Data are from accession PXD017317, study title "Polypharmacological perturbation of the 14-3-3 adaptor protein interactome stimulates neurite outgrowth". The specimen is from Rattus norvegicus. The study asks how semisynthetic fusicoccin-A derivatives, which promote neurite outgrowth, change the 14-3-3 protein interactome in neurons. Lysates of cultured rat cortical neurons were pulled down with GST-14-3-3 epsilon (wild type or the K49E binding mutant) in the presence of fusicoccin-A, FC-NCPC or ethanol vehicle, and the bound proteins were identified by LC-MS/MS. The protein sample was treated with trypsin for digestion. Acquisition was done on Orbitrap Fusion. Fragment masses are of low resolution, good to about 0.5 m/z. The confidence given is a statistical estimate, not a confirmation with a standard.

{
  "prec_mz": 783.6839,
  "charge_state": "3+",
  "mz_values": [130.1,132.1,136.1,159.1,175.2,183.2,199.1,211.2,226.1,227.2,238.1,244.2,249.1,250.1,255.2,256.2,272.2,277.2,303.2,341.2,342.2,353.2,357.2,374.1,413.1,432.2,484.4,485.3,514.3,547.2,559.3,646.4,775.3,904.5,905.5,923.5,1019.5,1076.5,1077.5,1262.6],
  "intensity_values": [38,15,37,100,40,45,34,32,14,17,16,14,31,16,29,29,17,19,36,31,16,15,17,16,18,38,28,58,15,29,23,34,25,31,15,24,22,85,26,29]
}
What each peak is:
* 175.2 = y1 +R
* 303.2 = y2 +Q
* 432.2 = y3 +E
* 547.2 = y4 +D
* 646.4 = y5 +V
* 775.3 = y6 +E
* 904.5 = y7 +E
* 1019.5 = y8 +D
* 1076.5 = y9 +G
* 1262.6 = y10 +W
* 256.2 = b3 +GTP
* 238.1 = b3-H2O
* 514.3 = b5-H2O
* 136.1 = immonium Y
* 905.5 = y7 isotope
* 1077.5 = y9 isotope
ID: GTPLYGQPSWWGDEEVDEQR (secure)
Modifications: none
Elemental formula: C104H145N27O36
Mass error: -2.0 ppm
Matched intensity: 43%
Bonds covered: 11 of 19
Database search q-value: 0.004
Neutral mass: 2348.030 Da